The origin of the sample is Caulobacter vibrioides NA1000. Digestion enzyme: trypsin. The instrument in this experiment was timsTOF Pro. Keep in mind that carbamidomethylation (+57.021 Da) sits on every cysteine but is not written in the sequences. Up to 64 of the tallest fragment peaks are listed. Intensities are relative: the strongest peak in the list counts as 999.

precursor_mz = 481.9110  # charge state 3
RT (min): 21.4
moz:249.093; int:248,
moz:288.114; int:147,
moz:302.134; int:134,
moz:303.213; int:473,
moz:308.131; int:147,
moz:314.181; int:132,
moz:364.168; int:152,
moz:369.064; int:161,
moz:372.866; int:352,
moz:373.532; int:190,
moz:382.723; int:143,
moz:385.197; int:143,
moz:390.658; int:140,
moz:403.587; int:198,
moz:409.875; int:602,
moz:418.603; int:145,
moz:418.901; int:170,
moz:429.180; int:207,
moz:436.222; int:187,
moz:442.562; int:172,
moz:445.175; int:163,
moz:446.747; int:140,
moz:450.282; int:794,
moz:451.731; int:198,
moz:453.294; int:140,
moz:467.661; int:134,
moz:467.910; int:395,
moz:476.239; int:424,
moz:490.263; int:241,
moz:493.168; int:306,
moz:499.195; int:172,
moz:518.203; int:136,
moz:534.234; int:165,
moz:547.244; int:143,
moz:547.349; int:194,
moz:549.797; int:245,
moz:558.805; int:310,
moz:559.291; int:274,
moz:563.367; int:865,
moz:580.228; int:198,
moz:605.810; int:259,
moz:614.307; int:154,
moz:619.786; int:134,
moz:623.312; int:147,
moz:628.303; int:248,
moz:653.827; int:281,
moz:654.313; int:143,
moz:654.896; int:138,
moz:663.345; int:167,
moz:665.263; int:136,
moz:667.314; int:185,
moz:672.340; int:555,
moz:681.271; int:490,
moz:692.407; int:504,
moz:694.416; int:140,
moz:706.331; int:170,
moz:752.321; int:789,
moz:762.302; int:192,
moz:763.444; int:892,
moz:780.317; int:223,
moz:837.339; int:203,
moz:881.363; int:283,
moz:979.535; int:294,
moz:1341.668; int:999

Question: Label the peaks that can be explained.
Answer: {"y2 +KR": 303.21, "y3 +F": 450.28, "y4 +L": 563.37, "y5 +E": 692.41, "y6 +A": 763.44, "y7^2+ +E": 446.75, "y8^2+ +S": 490.26, "y9^3+ +H": 372.87, "y10^2+ +E": 623.31, "b7": 752.32, "b8 +E": 881.36, "y10-H2O^2+": 614.31, "b5-H2O": 534.23, "p-NH3^3+": 476.24}

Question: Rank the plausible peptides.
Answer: TPEHSEAELFKR
ID confidence: very high